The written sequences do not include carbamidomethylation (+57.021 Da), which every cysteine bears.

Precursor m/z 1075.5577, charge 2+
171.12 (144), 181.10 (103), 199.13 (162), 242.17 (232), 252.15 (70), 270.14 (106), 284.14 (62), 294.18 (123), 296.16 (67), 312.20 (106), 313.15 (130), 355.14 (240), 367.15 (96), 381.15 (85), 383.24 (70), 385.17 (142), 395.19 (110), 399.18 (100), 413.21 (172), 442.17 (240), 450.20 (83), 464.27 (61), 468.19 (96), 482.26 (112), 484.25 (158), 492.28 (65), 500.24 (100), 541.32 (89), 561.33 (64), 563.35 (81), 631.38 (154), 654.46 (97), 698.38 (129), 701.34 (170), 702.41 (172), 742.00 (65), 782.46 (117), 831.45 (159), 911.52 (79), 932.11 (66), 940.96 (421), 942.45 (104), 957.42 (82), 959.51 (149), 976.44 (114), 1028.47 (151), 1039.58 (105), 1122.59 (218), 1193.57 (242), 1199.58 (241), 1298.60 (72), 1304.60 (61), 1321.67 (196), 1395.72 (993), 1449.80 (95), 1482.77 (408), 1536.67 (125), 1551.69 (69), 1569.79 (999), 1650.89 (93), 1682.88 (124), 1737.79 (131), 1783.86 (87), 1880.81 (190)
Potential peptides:
#1 VVAPTISSPVCQEQLVEAGR(+10) 99%
Modifications: a heavy SILAC label on R20 | Calculated mass: 2149.1077 Da | Error: -3.2 ppm | Intensity explained: 60% | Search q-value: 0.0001 | Protein match: Talin-1 (TLN1, Q9Y490) | Position in protein: 722-741 | Order not fixed by the main ion series: A18-R20
Identified fragments:
171.12 144 a2
181.10 103 b2-H2O
199.13 162 b2
242.17 232 y2 or a3
252.15 70 b3-H2O
270.14 106 b3
284.14 62 none
294.18 123 none
296.16 67 y3-NH3
312.20 106 none
313.15 130 y3
355.14 240 none
367.15 96 b4
381.15 85 none
383.24 70 none
385.17 142 none
395.19 110 none
399.18 100 none
413.21 172 none
442.17 240 y4
450.20 83 b5-H2O
464.27 61 none
468.19 96 b5
482.26 112 none
484.25 158 none
492.28 65 none
500.24 100 none
541.32 89 y5
561.33 64 none
563.35 81 b6-H2O
631.38 154 none
654.46 97 y6
698.38 129 y12(2+)
701.34 170 none
702.41 172 none
742.00 65 y13(2+)
782.46 117 y7
831.45 159 none
911.52 79 y8
932.11 66 y17-H2O(2+)
940.96 421 y17(2+)
942.45 104 none
957.42 82 none
959.51 149 none
976.44 114 y18(2+)
1028.47 151 none
1039.58 105 y9
1122.59 218 none
1193.57 242 none
1199.58 241 y10
1298.60 72 y11
1304.60 61 none
1321.67 196 none
1395.72 993 y12
1449.80 95 none
1482.77 408 y13
1536.67 125 none
1551.69 69 y14-H2O
1569.79 999 y14
1650.89 93 none
1682.88 124 y15
1737.79 131 none
1783.86 87 y16
1880.81 190 y17

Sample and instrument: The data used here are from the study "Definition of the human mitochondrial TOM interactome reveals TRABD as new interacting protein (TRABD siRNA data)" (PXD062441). The sample was obtained from Homo sapiens. Experimental condition: strain: HEK293 Flp-In T-REx; material: whole cell lysate; medium: SILAC DMEM high glucose with 10% dialyzed FBS; time: 72 h after siRNA transfection; silac mix: TRABD siRNA versus non-targeting siRNA. The digest was prepared with trypsin. Instrument: Orbitrap Ascend, HCD. Fragments were measured at unit resolution, so match them within 0.5 m/z.